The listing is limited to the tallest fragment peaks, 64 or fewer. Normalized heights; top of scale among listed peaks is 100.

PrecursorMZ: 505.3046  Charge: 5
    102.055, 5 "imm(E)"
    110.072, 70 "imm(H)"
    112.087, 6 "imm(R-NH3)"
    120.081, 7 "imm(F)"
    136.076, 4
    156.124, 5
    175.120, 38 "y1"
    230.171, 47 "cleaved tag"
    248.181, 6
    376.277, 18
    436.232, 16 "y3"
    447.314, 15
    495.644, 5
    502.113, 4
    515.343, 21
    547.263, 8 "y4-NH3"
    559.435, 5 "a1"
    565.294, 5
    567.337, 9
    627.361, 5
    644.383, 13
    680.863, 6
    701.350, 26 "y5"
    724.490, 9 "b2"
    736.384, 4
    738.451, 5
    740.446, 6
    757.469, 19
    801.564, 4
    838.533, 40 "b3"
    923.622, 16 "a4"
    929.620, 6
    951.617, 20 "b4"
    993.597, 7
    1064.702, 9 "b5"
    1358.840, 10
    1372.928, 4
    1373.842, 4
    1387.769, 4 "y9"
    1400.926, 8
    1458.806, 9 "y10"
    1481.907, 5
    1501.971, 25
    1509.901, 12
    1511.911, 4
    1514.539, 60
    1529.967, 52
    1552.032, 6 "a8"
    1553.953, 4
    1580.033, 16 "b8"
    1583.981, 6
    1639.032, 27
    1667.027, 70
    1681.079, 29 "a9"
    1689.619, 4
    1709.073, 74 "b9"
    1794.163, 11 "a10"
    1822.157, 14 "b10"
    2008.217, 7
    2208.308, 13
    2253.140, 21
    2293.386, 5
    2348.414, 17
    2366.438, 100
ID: [TMT6plex]-K[TMT6plex]HNLLASK[TMT6plex]EIHQFNR, probability 99%
Monoisotopic mass: 2521.4850 Da; Intensity explained: 44%; Bonds covered: 10 of 14; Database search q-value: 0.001; Measured neutral mass: 2521.487 Da; Order not fixed by the main ion series: K1-H2, S7-K8, H11-Q12, F13-N14

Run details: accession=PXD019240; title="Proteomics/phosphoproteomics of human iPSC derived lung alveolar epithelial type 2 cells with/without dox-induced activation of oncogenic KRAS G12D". Species of origin: Homo sapiens. Tryptic digestion, TMT 10-plex labelling of eight samples, pooling, basic reversed-phase HPLC into 12 fractions; each fraction analysed directly for proteome and after phosphopeptide enrichment; HCD on Q Exactive HF-X; MaxQuant/Andromeda peak lists. For digestion, trypsin was used. MS instrument: Q Exactive HF-X. Charge deconvolution was applied to those fragments whose charge was readable.